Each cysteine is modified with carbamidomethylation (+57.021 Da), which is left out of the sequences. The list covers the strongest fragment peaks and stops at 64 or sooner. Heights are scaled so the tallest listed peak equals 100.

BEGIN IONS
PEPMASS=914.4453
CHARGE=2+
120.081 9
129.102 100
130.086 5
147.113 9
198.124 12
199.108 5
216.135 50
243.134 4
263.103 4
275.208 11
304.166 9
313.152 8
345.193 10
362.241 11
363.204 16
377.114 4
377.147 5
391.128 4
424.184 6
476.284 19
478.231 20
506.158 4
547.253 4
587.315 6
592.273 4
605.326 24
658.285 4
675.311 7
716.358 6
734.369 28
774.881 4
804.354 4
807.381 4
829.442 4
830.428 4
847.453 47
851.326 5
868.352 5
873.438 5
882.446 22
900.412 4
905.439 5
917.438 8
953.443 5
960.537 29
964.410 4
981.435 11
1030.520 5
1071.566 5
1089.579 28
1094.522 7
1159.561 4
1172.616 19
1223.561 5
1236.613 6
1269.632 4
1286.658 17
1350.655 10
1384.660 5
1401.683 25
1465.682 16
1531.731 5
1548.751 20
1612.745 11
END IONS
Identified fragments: 120.081 (F immonium) | 129.102 (y1-H2O) | 130.086 (y1-NH3) | 147.113 (y1) | 198.124 (b2-H2O) | 199.108 (b2-NH3) | 216.135 (b2) | 243.134 (int(EI)) | 263.103 (int(FD)) | 275.208 (y2) | 345.193 (b3-H2O) | 362.241 (y3) | 363.204 (b3) | 377.114 (int(DNM(ox))) | 377.147 (int(FDN)) | 391.128 (int(NM(ox)E)) | 476.284 (y4) | 478.231 (b4) | 506.158 (int(DNM(ox)E)) | 587.315 (y5-H2O) | 592.273 (b5) | 605.326 (y5) | 675.311 (b6-CH4SO) | 716.358 (y6-H2O) | 734.369 (y6) | 804.354 (b7-CH4SO) | 829.442 (y7-H2O) | 830.428 (y7-NH3) | 847.453 (y7) | 851.326 (b7-NH3) | 868.352 (b7) | 882.446 (precursor-CH4SO²⁺) | 905.439 (precursor-H2O²⁺) | 917.438 (b8-CH4SO) | 953.443 (a8) | 960.537 (y8) | 964.410 (b8-NH3) | 981.435 (b8) | 1030.520 (b9-CH4SO) | 1071.566 (y9-H2O) | 1089.579 (y9) | 1094.522 (b9) | 1159.561 (b10-CH4SO) | 1172.616 (y10-CH4SO) | 1223.561 (b10) | 1236.613 (y10) | 1286.658 (y11-CH4SO) | 1350.655 (y11) | 1401.683 (y12-CH4SO) | 1465.682 (y12) | 1548.751 (y13-CH4SO) | 1612.745 (y13)
Proposed sequence: SKFDNM(ox)EILEENSKK (prob. 99%)
Modified residues: oxidation on M6; Chemical formula: C77H126N20O29S; Theoretical neutral mass: 1826.8720 Da; Precursor mass error: +2.2 ppm; Intensity explained: 92%; Measured neutral mass: 1826.876 Da

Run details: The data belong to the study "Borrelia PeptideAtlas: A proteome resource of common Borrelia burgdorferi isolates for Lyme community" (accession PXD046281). This sample is of Borreliella burgdorferi origin. Sample conditions: run type: fraction series; strain: B31-5A4; extract: total proteome, high pH reversed-phase fractionation; fraction: fraction 12.